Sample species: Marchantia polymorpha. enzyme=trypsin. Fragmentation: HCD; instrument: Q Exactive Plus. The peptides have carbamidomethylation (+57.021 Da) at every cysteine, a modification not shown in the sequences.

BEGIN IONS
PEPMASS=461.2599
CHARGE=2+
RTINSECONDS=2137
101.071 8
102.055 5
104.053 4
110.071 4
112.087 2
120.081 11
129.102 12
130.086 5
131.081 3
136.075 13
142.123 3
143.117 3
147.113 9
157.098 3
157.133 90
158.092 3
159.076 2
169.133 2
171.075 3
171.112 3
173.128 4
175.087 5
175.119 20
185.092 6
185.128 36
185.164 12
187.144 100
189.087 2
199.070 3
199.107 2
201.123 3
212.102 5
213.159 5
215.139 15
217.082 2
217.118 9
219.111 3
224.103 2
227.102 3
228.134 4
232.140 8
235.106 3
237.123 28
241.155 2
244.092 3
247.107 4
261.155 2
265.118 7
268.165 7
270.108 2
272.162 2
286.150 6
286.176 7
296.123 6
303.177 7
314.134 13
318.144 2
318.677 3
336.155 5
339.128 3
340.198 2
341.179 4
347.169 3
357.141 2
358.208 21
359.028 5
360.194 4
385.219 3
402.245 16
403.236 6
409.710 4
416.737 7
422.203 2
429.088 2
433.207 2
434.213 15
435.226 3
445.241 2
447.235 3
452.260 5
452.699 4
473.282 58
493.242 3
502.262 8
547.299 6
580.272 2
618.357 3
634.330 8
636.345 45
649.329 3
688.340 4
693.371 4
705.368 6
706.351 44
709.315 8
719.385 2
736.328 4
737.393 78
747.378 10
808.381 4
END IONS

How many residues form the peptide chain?
Length: 8 residues.

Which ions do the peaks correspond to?
ion	m/z
y1	175.119
y2	303.177
y3	402.245
y4	473.282
y5	636.345
y5 2+	318.677
y6	737.393
b2	185.128
b3	286.176
y1-NH3	158.092
y2-NH3	286.150
y3-NH3	385.219
y6-H2O	719.385
y6-H2O 2+	360.194
y7-H2O 2+	416.737
b3-H2O	268.165
b5-H2O	502.262
a2	157.133
parent-H2O 2+	452.260
internal AV-CO	143.117
internal AV	171.112
internal LT-CO	187.144
internal LT	215.139
internal VQ	228.134
internal YA	235.106
internal TY-CO	237.123
internal TY-H2O	247.107
internal TY	265.118
internal TYA-H2O	318.144
internal TYA	336.155
internal TYAV	435.226
Q immonium	101.071
R-NH3 immonium	112.087
Y immonium	136.075

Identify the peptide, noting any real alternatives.
ALTYAVQR
Confidence: high, 99%

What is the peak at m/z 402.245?
Peak at m/z 402.245, assigned y3: the last 3 residues (VQR), charge 1+.

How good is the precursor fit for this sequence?
Referenced to the computed m/z of 461.2613, the error is -2.9 ppm.

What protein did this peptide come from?
Uncharacterized protein (AXG93_3233s1100, A0A176WCL3), residues 50 to 57 (not unique: other genes encoding it, 1).

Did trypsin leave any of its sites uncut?
It has none.